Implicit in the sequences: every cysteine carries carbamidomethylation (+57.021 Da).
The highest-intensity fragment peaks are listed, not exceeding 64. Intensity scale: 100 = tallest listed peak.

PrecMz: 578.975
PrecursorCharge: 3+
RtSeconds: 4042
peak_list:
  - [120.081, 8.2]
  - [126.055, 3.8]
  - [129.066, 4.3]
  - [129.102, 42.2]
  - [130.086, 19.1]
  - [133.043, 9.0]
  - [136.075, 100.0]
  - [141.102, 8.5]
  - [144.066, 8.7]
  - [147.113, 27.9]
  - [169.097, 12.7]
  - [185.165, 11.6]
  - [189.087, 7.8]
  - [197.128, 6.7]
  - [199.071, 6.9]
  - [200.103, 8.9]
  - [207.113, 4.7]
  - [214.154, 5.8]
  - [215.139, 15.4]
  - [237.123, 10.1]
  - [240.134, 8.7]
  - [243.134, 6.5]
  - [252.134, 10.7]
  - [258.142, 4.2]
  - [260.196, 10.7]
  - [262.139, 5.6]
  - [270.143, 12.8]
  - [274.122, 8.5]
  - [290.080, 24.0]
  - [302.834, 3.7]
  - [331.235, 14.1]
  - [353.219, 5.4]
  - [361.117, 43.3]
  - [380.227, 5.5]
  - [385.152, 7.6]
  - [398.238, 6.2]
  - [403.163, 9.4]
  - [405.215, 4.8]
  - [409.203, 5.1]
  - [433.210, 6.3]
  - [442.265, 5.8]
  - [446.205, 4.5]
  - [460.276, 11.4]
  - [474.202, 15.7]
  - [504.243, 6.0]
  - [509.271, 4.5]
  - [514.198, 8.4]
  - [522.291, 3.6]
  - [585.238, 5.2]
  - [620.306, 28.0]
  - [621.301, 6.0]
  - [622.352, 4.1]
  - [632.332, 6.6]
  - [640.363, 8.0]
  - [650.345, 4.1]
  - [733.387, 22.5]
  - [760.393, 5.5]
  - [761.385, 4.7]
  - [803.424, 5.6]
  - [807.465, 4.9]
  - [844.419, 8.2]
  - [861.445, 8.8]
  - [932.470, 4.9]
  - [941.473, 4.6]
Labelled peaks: 147.11 = y_1 | 260.20 = y_2 | 331.24 = y_3 | 460.28 = y_4 | 620.31 = y_5 | 733.39 = y_6 | 861.45 = y_7 | 932.47 = y_8 | 243.13 = b_2 | 640.36 = b_6 | 803.42 = b_7 | 129.10 = y_1-H2O | 130.09 = y_1-NH3 | 442.27 = y_4-H2O | 844.42 = y_7-NH3 | 353.22 = b_3-H2O | 522.29 = b_5-NH3 | 622.35 = b_6-H2O | 215.14 = a_2 | 141.10 = internal PA-CO | 169.10 = internal PA | 200.10 = internal AQ | 240.13 = internal EK-H2O | 252.13 = internal PAT-H2O | 258.14 = internal EK | 270.14 = internal PAT | 274.12 = internal IC | 290.08 = internal CE | 361.12 = internal CEA | 385.15 = internal ICE-H2O | 398.24 = internal KPAT | 403.16 = internal ICE | 474.20 = internal ICEA | 504.24 = internal PATYA | 133.04 = imm(C(cam)) | 136.08 = imm(Y)
Proposed peptides:
* LEKPATYAQICEAIK, probability 0.99
Mods: only the fixed ones
Calculated monoisotopic mass: 1733.9022 Da
Matched intensity: 77%
Bond coverage: 10 of 14
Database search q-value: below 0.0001
Protein: Glyceraldehyde-3-phosphate dehydrogenase (gapA, B4EXT7)
Position in protein: 247-261
Organism: Proteus mirabilis

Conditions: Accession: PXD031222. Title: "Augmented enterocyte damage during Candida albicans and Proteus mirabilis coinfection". Species listed for the study: Candida albicans and Proteus mirabilis HI4320. Experimental condition: strain: HI4320; medium: KBM cell culture medium; treatment: none (unconditioned medium); time: 5 h. Digest: trypsin. These spectra were measured on Q Exactive HF.